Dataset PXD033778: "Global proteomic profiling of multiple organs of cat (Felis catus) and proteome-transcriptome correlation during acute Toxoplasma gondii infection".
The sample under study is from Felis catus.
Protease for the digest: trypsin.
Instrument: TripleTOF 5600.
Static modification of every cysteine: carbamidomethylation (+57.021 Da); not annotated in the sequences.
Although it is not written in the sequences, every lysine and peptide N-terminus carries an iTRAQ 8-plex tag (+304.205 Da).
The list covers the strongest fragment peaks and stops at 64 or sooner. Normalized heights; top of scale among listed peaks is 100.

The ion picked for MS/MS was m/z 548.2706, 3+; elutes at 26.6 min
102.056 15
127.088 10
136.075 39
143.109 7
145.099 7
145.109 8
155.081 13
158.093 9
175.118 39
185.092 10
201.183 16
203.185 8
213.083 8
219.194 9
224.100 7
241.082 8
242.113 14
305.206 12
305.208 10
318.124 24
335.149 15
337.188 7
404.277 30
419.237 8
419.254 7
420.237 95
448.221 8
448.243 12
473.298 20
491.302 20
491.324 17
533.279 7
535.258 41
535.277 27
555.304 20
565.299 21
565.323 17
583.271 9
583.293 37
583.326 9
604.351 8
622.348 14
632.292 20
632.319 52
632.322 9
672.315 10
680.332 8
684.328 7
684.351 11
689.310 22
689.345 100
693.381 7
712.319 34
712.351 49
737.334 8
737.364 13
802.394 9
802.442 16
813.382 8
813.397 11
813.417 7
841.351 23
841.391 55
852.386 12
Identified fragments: y1+ at 175.118; y2+ at 335.149; y4+ at 535.258; y5+ at 632.319; y6+ at 689.345; b1+ at 420.237; b2+ at 583.293; b3+ at 712.351; b4+ at 841.391; y1-NH3+ at 158.093; y2-NH3+ at 318.124; y6-NH3+ at 672.315; b2-H2O+ at 565.299; a2+ at 555.304; a3+ at 684.351; a4+ at 813.397; GP internal at 155.081; PS internal at 185.092; GPS-H2O internal at 224.100; GPS internal at 242.113; imm(E) at 102.056; imm(Y) at 136.075
Candidate: DYEEIGPSICR
Reliability: 99%
Formula: C63[13C]7H111N18[15N]O24S | Monoisotopic mass: 1641.7975 Da | Precursor error: -4.6 ppm | Bond coverage: 9 of 10 | Measured neutral mass: 1641.790 Da